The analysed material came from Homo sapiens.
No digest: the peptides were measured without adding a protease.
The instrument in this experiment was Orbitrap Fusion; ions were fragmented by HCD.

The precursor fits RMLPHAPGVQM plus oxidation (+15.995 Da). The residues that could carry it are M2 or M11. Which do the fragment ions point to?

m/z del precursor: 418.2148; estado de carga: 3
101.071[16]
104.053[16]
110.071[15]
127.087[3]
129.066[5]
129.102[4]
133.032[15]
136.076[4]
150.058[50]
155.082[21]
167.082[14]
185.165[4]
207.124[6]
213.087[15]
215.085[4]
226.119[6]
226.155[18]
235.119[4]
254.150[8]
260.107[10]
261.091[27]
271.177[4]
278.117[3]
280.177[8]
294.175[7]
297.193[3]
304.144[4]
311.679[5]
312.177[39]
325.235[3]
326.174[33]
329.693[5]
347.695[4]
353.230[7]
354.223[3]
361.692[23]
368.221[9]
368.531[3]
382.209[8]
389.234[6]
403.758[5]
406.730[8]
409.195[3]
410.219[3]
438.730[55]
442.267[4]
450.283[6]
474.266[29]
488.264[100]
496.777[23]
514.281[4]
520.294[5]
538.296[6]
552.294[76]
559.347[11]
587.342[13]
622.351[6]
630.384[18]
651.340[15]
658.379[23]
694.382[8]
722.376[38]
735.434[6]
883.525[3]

Ion(s) b8++ at 438.730, b9++ at 488.264 and b10++ at 552.294: match for M2, no match for M11. The position is M2, as in RM[Oxidation]LPHAPGVQM.

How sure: 99%
Fragment ions:
* 488.264 = b9++
* 552.294 = b10++
* 438.730 = b8++
* 150.058 = y1+
* 722.376 = b6+
* 326.174 = b5++
* 261.091 = y2-NH3+
* 361.692 = b6++
* 658.379 = b6-CH4SO+
* 155.082 = int. PG
* 101.071 = Imm-Q
* 104.053 = Imm-M
* 651.340 = b5+
* 110.071 = Imm-H
* 587.342 = b5-CH4SO+
* 260.107 = y2-H2O+
* 694.382 = a6+
* 254.150 = int. PGV
* 382.209 = int. PGVQ
* 353.230 = b3-CH4SO+
* 450.283 = b4-CH4SO+
* 207.124 = int. PH-CO
* 226.119 = int. APG
* 389.234 = a3+
* 304.144 = b2+
* 514.281 = b4+
* 235.119 = int. PH
* 410.219 = b7++
* 127.087 = int. PG-CO
* 278.117 = y2+